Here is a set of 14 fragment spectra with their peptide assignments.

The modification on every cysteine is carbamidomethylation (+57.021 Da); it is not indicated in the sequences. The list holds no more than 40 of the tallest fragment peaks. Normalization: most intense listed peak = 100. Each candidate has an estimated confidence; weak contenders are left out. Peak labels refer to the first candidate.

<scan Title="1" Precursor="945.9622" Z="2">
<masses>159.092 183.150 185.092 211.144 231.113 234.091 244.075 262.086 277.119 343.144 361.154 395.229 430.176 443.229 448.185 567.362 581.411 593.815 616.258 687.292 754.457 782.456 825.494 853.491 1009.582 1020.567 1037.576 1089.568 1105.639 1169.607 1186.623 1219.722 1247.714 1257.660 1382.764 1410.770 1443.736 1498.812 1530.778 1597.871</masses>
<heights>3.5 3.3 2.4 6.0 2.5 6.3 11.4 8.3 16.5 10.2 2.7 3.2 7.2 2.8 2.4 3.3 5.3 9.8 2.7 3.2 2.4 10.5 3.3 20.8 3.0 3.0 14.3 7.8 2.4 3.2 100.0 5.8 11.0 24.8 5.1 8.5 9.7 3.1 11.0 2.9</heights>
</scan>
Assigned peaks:
m/z 1089.568: y10
m/z 1186.623: y11
m/z 593.815: y11^2
m/z 1257.660: y12
m/z 1443.736: y13
m/z 1530.778: y14
m/z 262.086: b2
m/z 361.154: b3
m/z 448.185: b4
m/z 244.075: b2-H2O
m/z 343.144: b3-H2O
m/z 430.176: b4-H2O
m/z 616.258: b5-H2O
m/z 687.292: b6-H2O
m/z 234.091: a2
m/z 185.092: internal PS
m/z 159.092: imm. W
Ranked matches:
1. CTVSWAPPSTWASLTAR: high, 90%
Mods: only the fixed ones
Mass error: +0.2 ppm
Backbone bonds with an ion: 6 of 16
Source protein: Granulocyte-macrophage colony-stimulating factor receptor subunit alpha (Csf2ra, Q00941)

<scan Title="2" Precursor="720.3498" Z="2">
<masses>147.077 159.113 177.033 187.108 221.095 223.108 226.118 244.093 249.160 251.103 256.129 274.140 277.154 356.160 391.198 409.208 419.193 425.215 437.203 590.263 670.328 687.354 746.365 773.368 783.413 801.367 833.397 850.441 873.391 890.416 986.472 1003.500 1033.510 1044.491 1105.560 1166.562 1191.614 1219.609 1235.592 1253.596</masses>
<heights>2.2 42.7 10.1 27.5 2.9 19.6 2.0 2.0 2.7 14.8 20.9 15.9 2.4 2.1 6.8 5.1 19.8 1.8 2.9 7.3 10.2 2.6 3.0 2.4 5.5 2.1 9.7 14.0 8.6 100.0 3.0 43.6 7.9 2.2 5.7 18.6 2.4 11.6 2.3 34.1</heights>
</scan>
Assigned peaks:
m/z 221.095: y2
m/z 590.263: y6
m/z 746.365: y7
m/z 833.397: y8
m/z 890.416: y9
m/z 1003.500: y10
m/z 1166.562: y11
m/z 1253.596: y12
m/z 187.108: b2
m/z 274.140: b3
m/z 437.203: b4
m/z 850.441: b8
m/z 1105.560: b11
m/z 1219.609: b12
m/z 873.391: y9-NH3
m/z 986.472: y10-NH3
m/z 1235.592: y12-H2O
m/z 256.129: b3-H2O
m/z 419.193: b4-H2O
m/z 159.113: a2
m/z 409.208: a4
m/z 1191.614: a12
m/z 223.108: internal SY-CO
m/z 249.160: internal YI-CO
m/z 251.103: internal SY
m/z 277.154: internal YI
Ranked matches:
1. SVSYIGSRPASNMA: very high, 99%
Mods: none
Mass error: -1.7 ppm
Backbone bonds with an ion: 9 of 13
Source protein: Alpha-2-macroglobulin (A2M, Q7SIH1)

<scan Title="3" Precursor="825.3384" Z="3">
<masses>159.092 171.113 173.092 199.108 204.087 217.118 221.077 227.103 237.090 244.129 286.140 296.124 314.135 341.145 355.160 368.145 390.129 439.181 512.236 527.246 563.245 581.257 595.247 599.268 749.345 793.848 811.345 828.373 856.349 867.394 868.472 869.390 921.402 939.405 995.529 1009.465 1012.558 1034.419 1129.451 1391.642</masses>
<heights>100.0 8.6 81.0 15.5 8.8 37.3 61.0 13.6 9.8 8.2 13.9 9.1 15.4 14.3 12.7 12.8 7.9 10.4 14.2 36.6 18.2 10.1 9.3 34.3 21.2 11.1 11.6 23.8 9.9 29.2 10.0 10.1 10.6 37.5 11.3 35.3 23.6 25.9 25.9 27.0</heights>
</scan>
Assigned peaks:
m/z 221.077: y2
m/z 199.108: b2
m/z 286.140: b3
m/z 512.236: b5
m/z 599.268: b6
m/z 811.345: b8
m/z 939.405: b9
m/z 1129.451: y21-H2O^2
m/z 581.257: b6-H2O
m/z 921.402: b9-H2O
m/z 171.113: a2
m/z 227.103: internal PE
m/z 296.124: internal SPE-H2O
m/z 314.135: internal SPE
m/z 341.145: internal PDQ
m/z 595.247: internal PHSASD
m/z 159.092: imm. W
Ranked matches:
1. TPSPESPDQWSSSSPHSASDWSD: high, 90%
Mods: none
Mass error: -0.3 ppm
Backbone bonds with an ion: 7 of 22
Source protein: Neurogenic locus notch homolog protein 2 (Notch2, O35516)

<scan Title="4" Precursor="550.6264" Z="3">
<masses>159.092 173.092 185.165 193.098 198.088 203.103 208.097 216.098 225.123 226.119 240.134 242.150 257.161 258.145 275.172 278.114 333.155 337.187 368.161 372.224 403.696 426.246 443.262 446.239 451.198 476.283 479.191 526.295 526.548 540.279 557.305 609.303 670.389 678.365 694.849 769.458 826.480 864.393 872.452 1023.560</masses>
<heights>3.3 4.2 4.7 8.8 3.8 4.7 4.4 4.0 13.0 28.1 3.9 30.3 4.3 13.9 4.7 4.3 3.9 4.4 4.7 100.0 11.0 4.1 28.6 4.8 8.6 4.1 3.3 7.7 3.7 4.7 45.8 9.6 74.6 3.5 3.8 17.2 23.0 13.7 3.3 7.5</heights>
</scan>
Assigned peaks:
m/z 275.172: y2
m/z 372.224: y3
m/z 443.262: y4
m/z 557.305: y5
m/z 670.389: y6
m/z 769.458: y7
m/z 826.480: y8
m/z 242.150: b2
m/z 446.239: b4
m/z 609.303: b5
m/z 257.161: y2-H2O
m/z 258.145: y2-NH3
m/z 540.279: y5-NH3
m/z 1023.560: y10-H2O
m/z 225.123: b2-NH3
m/z 864.393: b8-NH3
m/z 198.088: internal NT-H2O
m/z 216.098: internal NT
m/z 226.119: internal PQ
m/z 278.114: internal YN
m/z 333.155: internal QFG
m/z 368.161: internal FGY
Ranked matches:
1. LQFGYNTGVINAPQK: very high, 99%
Mods: none
Mass error: +0.0 ppm
Backbone bonds with an ion: 10 of 14
Source protein: Solute carrier family 2, facilitated glucose transporter member 1 (Slc2a1, P17809)

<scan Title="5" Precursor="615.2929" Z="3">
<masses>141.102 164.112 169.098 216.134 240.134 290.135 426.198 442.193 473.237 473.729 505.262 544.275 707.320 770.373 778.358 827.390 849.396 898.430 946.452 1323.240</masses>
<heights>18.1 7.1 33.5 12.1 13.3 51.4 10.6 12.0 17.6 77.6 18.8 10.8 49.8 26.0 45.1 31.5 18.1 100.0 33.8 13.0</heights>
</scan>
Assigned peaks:
m/z 290.135: y3
m/z 505.262: y5
m/z 707.320: y7
m/z 778.358: y8
m/z 849.396: y9
m/z 946.452: y10
m/z 473.729: y10^2
m/z 426.198: b5
m/z 827.390: b9
m/z 898.430: b10
m/z 141.102: internal AP-CO
m/z 169.098: internal AP
m/z 216.134: internal KS
m/z 240.134: internal AAP
m/z 442.193: internal PAASD
Ranked matches:
1. AGPEAKSDAAPAASDSKPSS: high, 90%
Mods: none
Mass error: -1.5 ppm
Backbone bonds with an ion: 8 of 19
Source protein: Brain acid soluble protein 1 (Basp1, Q91XV3)

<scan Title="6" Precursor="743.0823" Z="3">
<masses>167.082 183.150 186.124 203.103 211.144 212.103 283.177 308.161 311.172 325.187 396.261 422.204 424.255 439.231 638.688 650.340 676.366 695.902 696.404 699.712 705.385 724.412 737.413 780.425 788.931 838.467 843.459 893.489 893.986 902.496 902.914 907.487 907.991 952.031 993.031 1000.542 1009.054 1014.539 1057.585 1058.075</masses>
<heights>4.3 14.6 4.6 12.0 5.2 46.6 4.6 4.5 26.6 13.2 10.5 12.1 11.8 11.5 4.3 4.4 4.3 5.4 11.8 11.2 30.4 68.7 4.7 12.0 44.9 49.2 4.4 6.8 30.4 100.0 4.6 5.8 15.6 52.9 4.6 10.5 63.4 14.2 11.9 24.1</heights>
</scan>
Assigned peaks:
m/z 203.103: y2
m/z 695.902: y12^2
m/z 724.412: y13^2
m/z 788.931: y14^2
m/z 838.467: y15^2
m/z 902.496: y16^2
m/z 952.031: y17^2
m/z 1009.054: y18^2
m/z 1057.585: y19^2
m/z 705.385: y19^3
m/z 211.144: b2
m/z 325.187: b3
m/z 424.255: b4
m/z 780.425: b7
m/z 893.489: y16-H2O^2
m/z 893.986: y16-NH3^2
m/z 1000.542: y18-NH3^2
m/z 308.161: b3-NH3
m/z 183.150: a2
m/z 396.261: a4
m/z 737.413: prec-NH3^3
m/z 212.103: internal PN
m/z 311.172: internal PNV
m/z 439.231: internal PNVQ
Ranked matches:
1. LPNVQVEGPTPNRPRKQLPS: high, 90%
Mods: none
Mass error: +0.8 ppm
Backbone bonds with an ion: 9 of 19
Source protein: Cytokine receptor common subunit beta (Csf2rb, P26955)

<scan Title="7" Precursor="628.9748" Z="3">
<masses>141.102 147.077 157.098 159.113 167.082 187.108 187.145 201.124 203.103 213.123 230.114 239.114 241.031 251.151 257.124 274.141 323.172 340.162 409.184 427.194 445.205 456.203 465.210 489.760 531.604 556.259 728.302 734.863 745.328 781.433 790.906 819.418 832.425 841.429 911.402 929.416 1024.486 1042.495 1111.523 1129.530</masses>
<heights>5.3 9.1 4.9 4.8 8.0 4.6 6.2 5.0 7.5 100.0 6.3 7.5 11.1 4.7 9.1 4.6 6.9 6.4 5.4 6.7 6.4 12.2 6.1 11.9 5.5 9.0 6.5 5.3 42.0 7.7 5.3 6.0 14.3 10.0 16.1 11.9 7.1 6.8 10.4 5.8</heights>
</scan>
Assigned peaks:
m/z 213.123: y2
m/z 203.103: b2
m/z 340.162: b3
m/z 427.194: b4
m/z 745.328: b7
m/z 929.416: b9
m/z 465.210: b9^2
m/z 1042.495: b10
m/z 1129.530: b11
m/z 323.172: y3-H2O
m/z 409.184: b4-H2O
m/z 728.302: b7-NH3
m/z 911.402: b9-H2O
m/z 456.203: b9-H2O^2
m/z 1024.486: b10-H2O
m/z 1111.523: b11-H2O
m/z 159.113: internal SV-CO
m/z 187.108: internal SV
m/z 201.124: internal SI
m/z 230.114: internal TQ
m/z 239.114: internal TH
m/z 257.124: internal QQ
m/z 274.141: internal SVS
m/z 445.205: internal STQQ
Ranked matches:
1. TTHSFGNPSISVSTQQPP: high, 90%
Mods: none
Mass error: +0.6 ppm
Backbone bonds with an ion: 8 of 17
Source protein: Lipoma-preferred partner homolog (Lpp, Q8BFW7)

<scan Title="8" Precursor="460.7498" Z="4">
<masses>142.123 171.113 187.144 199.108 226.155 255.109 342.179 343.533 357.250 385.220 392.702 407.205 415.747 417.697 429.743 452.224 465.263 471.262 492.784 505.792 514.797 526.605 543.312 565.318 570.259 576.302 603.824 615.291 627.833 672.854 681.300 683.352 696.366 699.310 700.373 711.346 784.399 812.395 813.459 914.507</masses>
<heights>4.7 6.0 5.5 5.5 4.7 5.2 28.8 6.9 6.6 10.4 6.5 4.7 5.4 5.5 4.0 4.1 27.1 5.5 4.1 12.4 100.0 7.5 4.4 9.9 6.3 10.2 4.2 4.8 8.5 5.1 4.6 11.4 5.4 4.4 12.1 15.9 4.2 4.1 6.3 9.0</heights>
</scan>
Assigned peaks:
m/z 415.747: y7^2
m/z 514.797: y9^2
m/z 343.533: y9^3
m/z 565.318: y10^2
m/z 576.302: y14^3
m/z 385.220: b3
m/z 711.346: b5
m/z 812.395: b6
m/z 171.113: y2-H2O
m/z 700.373: y6-NH3
m/z 813.459: y7-NH3
m/z 914.507: y8-NH3
m/z 505.792: y9-H2O^2
m/z 683.352: a5
m/z 784.399: a6
m/z 199.108: internal TP
Ranked matches:
1. LDRYYTPTISRERAV: high, 90%
Mods: none
Mass error: +3.4 ppm
Backbone bonds with an ion: 5 of 14
Source protein: Proteasome subunit beta type-2 (Psmb2, Q9R1P3)

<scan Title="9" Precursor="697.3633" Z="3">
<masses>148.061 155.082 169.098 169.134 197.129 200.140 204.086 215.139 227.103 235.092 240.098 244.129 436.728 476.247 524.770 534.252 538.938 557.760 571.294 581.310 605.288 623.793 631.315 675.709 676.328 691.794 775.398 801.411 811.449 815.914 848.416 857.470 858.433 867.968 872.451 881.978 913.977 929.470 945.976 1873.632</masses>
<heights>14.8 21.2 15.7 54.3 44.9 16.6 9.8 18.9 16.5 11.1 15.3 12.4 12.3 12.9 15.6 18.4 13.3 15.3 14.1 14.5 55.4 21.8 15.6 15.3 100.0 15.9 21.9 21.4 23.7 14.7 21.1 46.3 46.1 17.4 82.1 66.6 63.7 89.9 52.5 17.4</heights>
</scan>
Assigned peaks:
m/z 476.247: y4
m/z 605.288: y5
m/z 676.328: y6
m/z 775.398: y7
m/z 872.451: y8
m/z 436.728: y8^2
m/z 929.470: y9
m/z 524.770: b8^2
m/z 581.310: b9^2
Ranked matches:
1. YKKELEEQLGPVAEETRA: high, 90%
Mods: none
Mass error: -0.5 ppm
Backbone bonds with an ion: 7 of 17
Source protein: Apolipoprotein E (Apoe, P08226)

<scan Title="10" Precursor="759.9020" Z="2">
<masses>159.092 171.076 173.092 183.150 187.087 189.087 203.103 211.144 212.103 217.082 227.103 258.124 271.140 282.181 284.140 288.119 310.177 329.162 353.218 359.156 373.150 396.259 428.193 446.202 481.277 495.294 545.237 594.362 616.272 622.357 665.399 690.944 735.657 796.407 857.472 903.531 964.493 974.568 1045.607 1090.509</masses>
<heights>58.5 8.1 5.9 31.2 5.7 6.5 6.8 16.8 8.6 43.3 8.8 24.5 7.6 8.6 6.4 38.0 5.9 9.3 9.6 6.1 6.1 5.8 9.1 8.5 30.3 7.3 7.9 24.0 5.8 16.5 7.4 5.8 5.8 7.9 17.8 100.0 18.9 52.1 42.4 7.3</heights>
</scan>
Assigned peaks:
m/z 310.177: y2
m/z 622.357: y5
m/z 903.531: y8
m/z 974.568: y9
m/z 1045.607: y10
m/z 217.082: b2
m/z 288.119: b3
m/z 545.237: b5
m/z 616.272: b6
m/z 189.087: a2
m/z 183.150: internal PI-CO
m/z 211.144: internal PI
m/z 258.124: internal AW
m/z 271.140: internal AAQ
m/z 282.181: internal API
m/z 329.162: internal AWA
m/z 353.218: internal AAPI
m/z 373.150: internal DAW
m/z 481.277: internal PIAAQ
m/z 594.362: internal PIAAQI
m/z 159.092: imm. W
Ranked matches:
1. TDAWAAPIAAQIYK: very high, 99%
Mods: none
Mass error: +1.1 ppm
Backbone bonds with an ion: 7 of 13
Source protein: Interleukin-1 receptor-associated kinase 1 (Irak1, Q62406)

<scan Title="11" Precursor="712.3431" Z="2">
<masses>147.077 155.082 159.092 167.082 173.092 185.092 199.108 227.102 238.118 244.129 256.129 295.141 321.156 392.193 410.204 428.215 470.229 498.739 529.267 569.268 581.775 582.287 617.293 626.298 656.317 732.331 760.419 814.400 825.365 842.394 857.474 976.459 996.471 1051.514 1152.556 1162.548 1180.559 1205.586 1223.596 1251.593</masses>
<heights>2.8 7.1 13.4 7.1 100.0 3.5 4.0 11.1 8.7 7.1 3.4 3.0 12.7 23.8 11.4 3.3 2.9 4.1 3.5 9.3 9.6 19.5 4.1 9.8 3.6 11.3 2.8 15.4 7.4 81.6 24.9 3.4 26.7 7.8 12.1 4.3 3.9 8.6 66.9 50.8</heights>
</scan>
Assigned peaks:
m/z 173.092: y2
m/z 244.129: y3
m/z 428.215: y5
m/z 582.287: y7
m/z 1051.514: y11
m/z 529.267: b3
m/z 842.394: b6
m/z 470.229: b7^2
m/z 996.471: b8
m/z 498.739: b8^2
m/z 1180.559: b10
m/z 1251.593: b11
m/z 626.298: b11^2
m/z 155.082: y2-H2O
m/z 410.204: y5-H2O
m/z 825.365: b6-NH3
m/z 1162.548: b10-H2O
m/z 581.775: b10-H2O^2
m/z 617.293: b11-H2O^2
m/z 814.400: a6
m/z 1152.556: a10
m/z 1223.596: a11
m/z 167.082: internal SP-H2O
m/z 185.092: internal SP
m/z 199.108: internal PE-CO
m/z 227.102: internal PE
m/z 238.118: internal PSA-H2O
m/z 256.129: internal PSA
m/z 159.092: imm. W
Ranked matches:
1. WWRSPEPGPSAPG: very high, 99%
Mods: none
Mass error: +2.5 ppm
Backbone bonds with an ion: 7 of 12
Source protein: Ceramide kinase (Cerk, Q8K4Q7)

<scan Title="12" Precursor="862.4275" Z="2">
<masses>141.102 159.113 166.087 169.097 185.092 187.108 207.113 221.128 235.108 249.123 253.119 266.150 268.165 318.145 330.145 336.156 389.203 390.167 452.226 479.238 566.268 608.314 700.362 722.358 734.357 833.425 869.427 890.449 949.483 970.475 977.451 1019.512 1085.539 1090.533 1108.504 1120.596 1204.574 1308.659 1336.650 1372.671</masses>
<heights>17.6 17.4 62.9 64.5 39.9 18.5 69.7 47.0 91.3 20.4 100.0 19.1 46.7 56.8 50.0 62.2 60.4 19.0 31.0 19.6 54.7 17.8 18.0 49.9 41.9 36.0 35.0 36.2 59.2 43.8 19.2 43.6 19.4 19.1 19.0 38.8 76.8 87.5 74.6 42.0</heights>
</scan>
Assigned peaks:
m/z 166.087: y1
m/z 253.119: y2
m/z 1085.539: y11
m/z 235.108: b2
m/z 336.156: b3
m/z 977.451: b10
m/z 1090.533: b11
m/z 1204.574: b12
m/z 1372.671: b14
m/z 318.145: b3-H2O
m/z 207.113: a2
m/z 268.165: internal PAV
Ranked matches:
1. YATFGVSGGHINPAVSF: very high, 99%
Mods: none
Mass error: +2.2 ppm
Backbone bonds with an ion: 9 of 16
Source protein: Aquaporin-9 (Aqp9, Q9JJJ3)

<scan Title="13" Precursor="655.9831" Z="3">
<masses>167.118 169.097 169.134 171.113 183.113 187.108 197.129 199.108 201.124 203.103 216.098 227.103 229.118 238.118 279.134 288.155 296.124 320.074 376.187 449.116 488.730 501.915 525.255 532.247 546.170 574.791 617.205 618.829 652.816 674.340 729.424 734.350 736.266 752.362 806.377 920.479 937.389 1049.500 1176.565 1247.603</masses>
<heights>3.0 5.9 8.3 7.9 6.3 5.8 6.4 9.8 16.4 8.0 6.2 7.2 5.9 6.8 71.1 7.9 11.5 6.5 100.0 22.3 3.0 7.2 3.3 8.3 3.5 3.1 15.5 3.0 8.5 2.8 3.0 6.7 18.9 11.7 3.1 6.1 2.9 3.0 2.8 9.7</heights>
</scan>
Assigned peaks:
m/z 279.134: y2
m/z 376.187: y3
m/z 199.108: b2
m/z 488.730: b9^2
m/z 532.247: b10^2
m/z 1176.565: b11
m/z 1247.603: b12
m/z 652.816: b13^2
m/z 238.118: b3-H2O
m/z 171.113: a2
m/z 183.113: internal SL-H2O
m/z 201.124: internal SL
m/z 216.098: internal SQ
Ranked matches:
1. PTGPPPYHESLAGASQPPY: high, 90%
Mods: none
Mass error: +0.3 ppm
Backbone bonds with an ion: 8 of 18
Source protein: Protein shisa-5 (Shisa5, Q9D7I0)

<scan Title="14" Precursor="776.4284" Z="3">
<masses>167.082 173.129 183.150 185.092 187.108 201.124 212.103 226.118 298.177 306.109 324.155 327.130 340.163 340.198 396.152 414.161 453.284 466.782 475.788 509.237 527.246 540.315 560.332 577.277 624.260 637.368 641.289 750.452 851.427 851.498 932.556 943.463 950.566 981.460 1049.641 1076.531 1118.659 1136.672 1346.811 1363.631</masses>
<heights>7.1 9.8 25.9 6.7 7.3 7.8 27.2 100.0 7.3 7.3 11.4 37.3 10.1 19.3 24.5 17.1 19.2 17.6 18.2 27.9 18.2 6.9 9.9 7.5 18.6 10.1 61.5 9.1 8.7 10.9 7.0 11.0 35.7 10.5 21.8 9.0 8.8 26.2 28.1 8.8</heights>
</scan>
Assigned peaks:
m/z 981.460: y9
m/z 453.284: b4
m/z 750.452: b7
m/z 851.498: b8
m/z 950.566: b9
m/z 475.788: b9^2
m/z 1049.641: b10
m/z 1136.672: b11
m/z 1346.811: b13
m/z 226.118: y2-H2O
m/z 324.155: y3-NH3
m/z 1076.531: y10-H2O
m/z 932.556: b9-H2O
m/z 466.782: b9-H2O^2
m/z 1118.659: b11-H2O
m/z 560.332: b11-NH3^2
m/z 183.150: a2
m/z 298.177: internal PTV
m/z 327.130: internal PND
m/z 340.163: internal NPQ
m/z 340.198: internal PNK
m/z 414.161: internal PNDS
m/z 527.246: internal PNDSI
m/z 637.368: internal PNKPTV
m/z 641.289: internal PNDSIN
Ranked matches:
1. LPNKPTVTVVSPLPNDSINPQP: high, 90%
Mods: none
Mass error: +4.3 ppm
Backbone bonds with an ion: 7 of 21
Source protein: Protein EVI2B (Evi2b, Q8VD58)

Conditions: Was there a digestion step? No, the peptides were measured without protease treatment. Data acquired on Q Exactive.